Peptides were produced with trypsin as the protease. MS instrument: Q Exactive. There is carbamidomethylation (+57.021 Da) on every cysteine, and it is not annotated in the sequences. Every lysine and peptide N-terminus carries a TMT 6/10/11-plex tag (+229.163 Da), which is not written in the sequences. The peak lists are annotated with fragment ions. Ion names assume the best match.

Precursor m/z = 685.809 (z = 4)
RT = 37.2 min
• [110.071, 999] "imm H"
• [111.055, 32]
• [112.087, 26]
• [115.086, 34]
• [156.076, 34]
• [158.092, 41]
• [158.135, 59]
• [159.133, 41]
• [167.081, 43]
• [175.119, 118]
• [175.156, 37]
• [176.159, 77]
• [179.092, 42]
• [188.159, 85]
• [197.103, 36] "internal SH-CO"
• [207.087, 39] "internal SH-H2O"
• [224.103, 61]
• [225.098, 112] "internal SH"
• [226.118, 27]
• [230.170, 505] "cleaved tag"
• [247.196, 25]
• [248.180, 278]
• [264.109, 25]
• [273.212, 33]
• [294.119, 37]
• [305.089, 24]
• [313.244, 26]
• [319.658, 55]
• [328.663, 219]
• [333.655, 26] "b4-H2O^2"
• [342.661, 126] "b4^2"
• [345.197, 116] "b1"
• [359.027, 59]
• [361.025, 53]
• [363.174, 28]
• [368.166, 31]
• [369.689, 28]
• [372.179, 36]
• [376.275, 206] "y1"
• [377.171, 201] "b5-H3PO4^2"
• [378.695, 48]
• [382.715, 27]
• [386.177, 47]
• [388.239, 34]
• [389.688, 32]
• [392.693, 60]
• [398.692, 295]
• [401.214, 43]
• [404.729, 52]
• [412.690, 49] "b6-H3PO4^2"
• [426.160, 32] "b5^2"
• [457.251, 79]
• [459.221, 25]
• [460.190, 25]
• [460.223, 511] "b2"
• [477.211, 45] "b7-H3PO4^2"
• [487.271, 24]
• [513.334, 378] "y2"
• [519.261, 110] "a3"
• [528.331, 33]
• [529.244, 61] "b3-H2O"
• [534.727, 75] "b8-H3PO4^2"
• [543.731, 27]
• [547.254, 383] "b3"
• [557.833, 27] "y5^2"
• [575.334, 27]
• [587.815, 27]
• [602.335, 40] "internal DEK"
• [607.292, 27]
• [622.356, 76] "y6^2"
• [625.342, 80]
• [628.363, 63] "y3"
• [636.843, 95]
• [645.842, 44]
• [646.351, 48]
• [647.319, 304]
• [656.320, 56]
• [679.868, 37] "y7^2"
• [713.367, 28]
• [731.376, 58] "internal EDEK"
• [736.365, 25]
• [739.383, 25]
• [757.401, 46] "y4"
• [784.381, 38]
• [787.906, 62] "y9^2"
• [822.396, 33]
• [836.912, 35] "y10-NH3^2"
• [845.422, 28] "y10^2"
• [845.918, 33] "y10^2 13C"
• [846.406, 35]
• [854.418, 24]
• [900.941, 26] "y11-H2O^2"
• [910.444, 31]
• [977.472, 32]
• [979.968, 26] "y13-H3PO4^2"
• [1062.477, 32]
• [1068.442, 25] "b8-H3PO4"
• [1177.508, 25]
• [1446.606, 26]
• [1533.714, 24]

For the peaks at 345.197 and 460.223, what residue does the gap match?
The observed gap, 115.026, agrees with the residue mass of aspartate (D), 115.027.

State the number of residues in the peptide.
It has 17 residues.

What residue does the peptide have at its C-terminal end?
That is lysine (K).

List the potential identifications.
DDSHS[Phospho]AEDSEDEKEDHK, 0.99

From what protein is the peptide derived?
Nuclear ubiquitous casein and cyclin-dependent kinase substrate 1 (NUCKS1, Q9H1E3), residues 71 to 87.

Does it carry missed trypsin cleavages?
The missed-cleavage count is 1, with no cut after K13.

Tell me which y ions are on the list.
y1, y2, y3, y4, y5, y6, y7, y9 and y10.

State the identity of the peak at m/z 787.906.
You are looking at y9^2 at m/z 787.906, which corresponds to the last 9 residues (SEDEKEDHK), charge 2+.